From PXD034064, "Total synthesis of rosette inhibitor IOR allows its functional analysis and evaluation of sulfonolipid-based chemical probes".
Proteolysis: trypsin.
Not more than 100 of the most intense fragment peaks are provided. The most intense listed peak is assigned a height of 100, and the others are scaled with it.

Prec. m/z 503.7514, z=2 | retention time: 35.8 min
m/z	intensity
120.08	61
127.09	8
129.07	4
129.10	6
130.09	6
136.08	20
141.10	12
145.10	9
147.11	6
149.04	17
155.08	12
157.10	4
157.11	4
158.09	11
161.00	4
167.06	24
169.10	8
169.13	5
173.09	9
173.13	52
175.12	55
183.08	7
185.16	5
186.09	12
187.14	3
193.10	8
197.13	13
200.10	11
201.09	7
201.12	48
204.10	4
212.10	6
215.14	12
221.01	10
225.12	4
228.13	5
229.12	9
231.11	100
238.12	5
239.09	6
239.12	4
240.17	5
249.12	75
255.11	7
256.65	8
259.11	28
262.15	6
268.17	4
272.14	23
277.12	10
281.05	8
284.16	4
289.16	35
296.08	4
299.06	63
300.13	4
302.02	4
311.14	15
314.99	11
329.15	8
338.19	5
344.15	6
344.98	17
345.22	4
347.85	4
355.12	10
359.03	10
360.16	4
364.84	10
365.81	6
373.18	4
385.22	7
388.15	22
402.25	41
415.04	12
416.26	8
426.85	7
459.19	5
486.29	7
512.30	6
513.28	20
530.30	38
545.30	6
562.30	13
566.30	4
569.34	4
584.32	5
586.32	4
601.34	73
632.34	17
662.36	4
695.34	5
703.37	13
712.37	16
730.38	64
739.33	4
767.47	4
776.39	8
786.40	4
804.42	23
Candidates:
  EFEAQINR, very high
PTMs: none
Calculated monoisotopic mass: 1005.4880 Da
Error: +0.3 ppm
Share of listed intensity explained: 45%
Source protein: Dynein (PTSG_09935, F2UNK1)
Observed mass: 1005.488 Da
Ion assignments:
175.12 y1
289.16 y2
402.25 y3
530.30 y4
601.34 y5
730.38 y6
277.12 b2
157.11 y1-H2O
158.09 y1-NH3
272.14 y2-NH3
385.22 y3-NH3
512.30 y4-H2O
513.28 y4-NH3
584.32 y5-NH3
712.37 y6-H2O
259.11 b2-H2O
388.15 b3-H2O
459.19 b4-H2O
249.12 a2
173.09 EA-CO internal
183.08 EA-H2O internal
200.10 AQ internal
201.09 EA internal
228.13 IN internal
311.14 EAQ-H2O internal
329.15 EAQ internal
120.08 immonium F
Likely interfering peptide: SLTASEAGLR, 2+, precursor 502.77. Ions: b2 201.12, y3 345.22, y4 416.26, y5 545.30, y6 632.34, y7 703.37, y8 804.42